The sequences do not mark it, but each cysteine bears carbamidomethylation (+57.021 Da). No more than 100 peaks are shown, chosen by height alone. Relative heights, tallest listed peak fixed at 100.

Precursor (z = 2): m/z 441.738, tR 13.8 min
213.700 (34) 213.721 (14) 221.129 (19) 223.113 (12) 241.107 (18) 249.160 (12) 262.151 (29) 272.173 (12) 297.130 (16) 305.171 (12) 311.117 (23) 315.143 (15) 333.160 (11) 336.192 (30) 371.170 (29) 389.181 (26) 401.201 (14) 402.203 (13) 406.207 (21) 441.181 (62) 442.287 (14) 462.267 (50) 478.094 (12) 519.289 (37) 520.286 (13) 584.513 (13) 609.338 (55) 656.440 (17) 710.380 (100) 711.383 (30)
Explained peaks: y2+ = 262.15, y3+ = 462.27, y4+ = 609.34, y4++ = 305.17, y5+ = 710.38, y5+ iso1 = 711.38
Candidate peptides: {"TATFK[+72.0211]SR": "moderate, 75%", "anything else": "very low, 25%"}
Observed mass: 881.461 Da

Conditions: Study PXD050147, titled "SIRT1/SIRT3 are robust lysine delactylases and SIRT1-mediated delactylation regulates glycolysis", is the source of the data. The sample under study is from Homo sapiens. Recorded for this sample: strain: HepG2; material: cells; health: hepatoblastoma; genotype: wild type; extract: lysine lactylation peptide enrichment (pan anti-Kla). The peptides result from digestion with trypsin. Tandem mass spectra were obtained on Q Exactive HF by means of HCD fragmentation.